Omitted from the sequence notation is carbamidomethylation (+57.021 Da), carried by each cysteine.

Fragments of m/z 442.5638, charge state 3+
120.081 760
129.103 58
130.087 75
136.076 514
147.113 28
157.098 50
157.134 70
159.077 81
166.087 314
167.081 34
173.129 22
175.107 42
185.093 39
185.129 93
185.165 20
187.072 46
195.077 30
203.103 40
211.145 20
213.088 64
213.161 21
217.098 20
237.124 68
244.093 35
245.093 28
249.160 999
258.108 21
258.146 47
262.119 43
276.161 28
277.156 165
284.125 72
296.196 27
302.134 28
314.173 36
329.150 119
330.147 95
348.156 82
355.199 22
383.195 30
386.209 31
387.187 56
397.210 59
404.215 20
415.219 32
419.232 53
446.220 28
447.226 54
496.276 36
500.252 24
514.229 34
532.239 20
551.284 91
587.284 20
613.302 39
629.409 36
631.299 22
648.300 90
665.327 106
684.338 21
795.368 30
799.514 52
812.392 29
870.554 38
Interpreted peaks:
* 147.113 = y1 +K
* 404.215 = y3 +QE
* 551.284 = y4 +F
* 665.327 = y5 +N
* 812.392 = y6 +F
* 185.129 = b2 +LA
* 314.173 = b3 +E
* 415.219 = b4 +T
* 129.103 = y1-18
* 130.087 = y1-17
* 258.146 = y2-18
* 387.187 = y3-17
* 648.300 = y5-17
* 795.368 = y6-17
* 447.226 = y7-18^2
* 397.210 = b4-18
* 496.276 = b5-18
* 157.134 = a2
* 284.125 = internal AET-18
* 302.134 = internal AET
* 120.081 = immonium F
Peptide: LAETVFNFQEK, firm
Precursor error: +2.5 ppm
Cleavages seen: 8 of 10
From protein: Cytoplasmic dynein 1 heavy chain 1 (DYNC1H1, Q14204)
Organism: Homo sapiens
Precursor neutral mass: 1324.670 Da
Order taken from the database: L1-A2, Q9-E10

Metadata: Species of origin: Homo sapiens. Digestion enzyme: trypsin. Note that fragmentation was by HCD.